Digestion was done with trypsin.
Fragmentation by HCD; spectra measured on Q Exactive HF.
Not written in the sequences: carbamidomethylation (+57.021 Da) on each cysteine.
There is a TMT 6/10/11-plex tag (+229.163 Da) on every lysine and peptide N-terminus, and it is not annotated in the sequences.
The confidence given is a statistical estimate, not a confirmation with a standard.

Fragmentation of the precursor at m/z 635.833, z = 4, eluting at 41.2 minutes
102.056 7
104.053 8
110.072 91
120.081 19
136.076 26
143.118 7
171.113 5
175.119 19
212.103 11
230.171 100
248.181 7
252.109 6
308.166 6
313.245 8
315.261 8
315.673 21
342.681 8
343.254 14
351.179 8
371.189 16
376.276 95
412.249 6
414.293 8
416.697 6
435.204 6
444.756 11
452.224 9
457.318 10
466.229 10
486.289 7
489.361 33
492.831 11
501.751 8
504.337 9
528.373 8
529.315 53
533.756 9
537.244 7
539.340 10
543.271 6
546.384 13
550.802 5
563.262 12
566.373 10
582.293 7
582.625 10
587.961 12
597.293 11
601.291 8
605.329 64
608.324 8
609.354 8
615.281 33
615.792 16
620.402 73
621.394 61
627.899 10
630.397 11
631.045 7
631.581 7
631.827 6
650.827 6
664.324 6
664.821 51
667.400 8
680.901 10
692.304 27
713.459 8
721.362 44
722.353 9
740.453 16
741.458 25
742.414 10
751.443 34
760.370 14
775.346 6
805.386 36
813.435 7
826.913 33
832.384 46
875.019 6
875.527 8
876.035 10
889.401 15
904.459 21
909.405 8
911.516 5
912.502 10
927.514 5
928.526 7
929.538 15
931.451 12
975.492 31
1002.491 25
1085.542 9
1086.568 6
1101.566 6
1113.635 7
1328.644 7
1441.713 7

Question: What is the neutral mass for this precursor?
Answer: Applying (m/z − 1.00728) × 4 yields 2539.303 Da.

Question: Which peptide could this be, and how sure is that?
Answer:
1) REDESYGYVLPNHMMLK | very strong, 99%

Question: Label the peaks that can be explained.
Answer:
102.056  immonium E
104.053  immonium M
110.072  immonium H
136.076  immonium Y
230.171  whole tag
315.673  b3++
371.189  b4-H2O++
376.276  y1+
444.756  y5++
489.361  y2+
533.756  b7++
597.293  b13+++
615.281  b8++
620.402  y3+
631.581  parent-NH3++++
631.827  parent-NH3++++ isotope
664.821  b9++
721.362  b10++
722.353  b16+++
751.443  y4+
826.913  b12++
1328.644  b9+
1441.713  b10+

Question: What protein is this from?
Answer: Exosome complex component 10 (Exosc10, D4A1X2), residues 523 to 539.

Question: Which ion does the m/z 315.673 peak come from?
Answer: It is b3++ at m/z 315.673: the first 3 residues (RED), charge 2+.

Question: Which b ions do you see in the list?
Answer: b3, b7, b8, b9, b10, b12, b13 and b16.

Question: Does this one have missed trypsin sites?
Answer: 1: after R1.